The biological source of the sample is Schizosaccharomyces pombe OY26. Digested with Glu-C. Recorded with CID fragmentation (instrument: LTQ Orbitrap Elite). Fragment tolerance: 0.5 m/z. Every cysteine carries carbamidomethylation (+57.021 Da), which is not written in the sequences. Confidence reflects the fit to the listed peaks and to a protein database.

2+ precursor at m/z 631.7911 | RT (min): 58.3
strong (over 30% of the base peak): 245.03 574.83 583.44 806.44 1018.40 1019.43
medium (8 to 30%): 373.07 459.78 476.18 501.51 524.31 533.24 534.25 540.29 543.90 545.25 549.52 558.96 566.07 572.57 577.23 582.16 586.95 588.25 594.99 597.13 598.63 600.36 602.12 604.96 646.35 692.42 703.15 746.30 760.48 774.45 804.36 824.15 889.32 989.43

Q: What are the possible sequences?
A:
1. LCKMINEEPE, 99%

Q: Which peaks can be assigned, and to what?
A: y2 at 245.03, y8 at 989.43, b4 at 533.24, b5 at 646.35, b6 at 760.48, b7 at 889.32, b8 at 1018.40, b8 iso1 at 1019.43